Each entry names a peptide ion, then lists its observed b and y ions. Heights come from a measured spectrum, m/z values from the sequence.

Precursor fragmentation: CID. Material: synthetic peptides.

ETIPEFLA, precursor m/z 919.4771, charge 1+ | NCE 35
350.207	2	y3
570.277	4	b5
576.303	100	y5
689.387	8	y6
717.345	22	b6
830.429	24	b7

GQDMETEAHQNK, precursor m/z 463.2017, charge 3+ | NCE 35
186.087	7	b2
299.159	2	y5++
301.114	2	b3
414.204	3	y7++
478.725	7	y8++
544.245	14	y9++
601.759	100	y10++

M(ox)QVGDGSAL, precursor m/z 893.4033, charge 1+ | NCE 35
276.101	7	b2
347.193	2	y4
375.170	30	b3
432.191	8	b4
519.241	33	y6
547.218	52	b5
604.240	14	b6
618.309	72	y7
691.272	53	b7
746.368	9	y8
762.309	100	b8